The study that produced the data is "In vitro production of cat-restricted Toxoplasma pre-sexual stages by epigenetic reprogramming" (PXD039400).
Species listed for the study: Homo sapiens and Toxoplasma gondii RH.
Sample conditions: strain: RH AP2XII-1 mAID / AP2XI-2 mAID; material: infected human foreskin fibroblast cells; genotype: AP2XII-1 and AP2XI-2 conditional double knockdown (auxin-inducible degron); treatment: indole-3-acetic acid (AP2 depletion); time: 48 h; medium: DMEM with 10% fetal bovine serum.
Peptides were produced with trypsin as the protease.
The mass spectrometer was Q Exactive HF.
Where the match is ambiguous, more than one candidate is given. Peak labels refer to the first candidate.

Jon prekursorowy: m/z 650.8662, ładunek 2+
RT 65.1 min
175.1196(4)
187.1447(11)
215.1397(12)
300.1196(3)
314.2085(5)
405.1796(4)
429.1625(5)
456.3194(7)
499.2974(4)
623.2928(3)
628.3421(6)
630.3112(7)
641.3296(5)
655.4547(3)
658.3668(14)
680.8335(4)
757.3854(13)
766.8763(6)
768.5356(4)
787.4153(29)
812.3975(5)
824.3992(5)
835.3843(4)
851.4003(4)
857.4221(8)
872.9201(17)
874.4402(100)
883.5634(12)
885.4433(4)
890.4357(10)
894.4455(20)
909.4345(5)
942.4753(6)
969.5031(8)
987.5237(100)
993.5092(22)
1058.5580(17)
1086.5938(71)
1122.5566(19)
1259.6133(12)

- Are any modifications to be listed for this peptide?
  No, none.

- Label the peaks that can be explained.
  y1 at 175.12, a2 at 187.14, b2 at 215.14, b3 at 314.21, y5 at 658.37, y6 at 787.42, y7-NH3 at 857.42, y7 at 874.44, y8 at 987.52, y9 at 1086.59

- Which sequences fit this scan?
  TLVLSENQIQR [99%]
Likely interfering peptide: SGSSPSEDLPDATTHEVHEEINPR, 4+, precursor 651.80. Ions: y4 at 499.30, y5 at 628.34, y6 at 757.39, y7 at 894.45, y8 at 993.51, y9 at 1122.56, y10 at 1259.61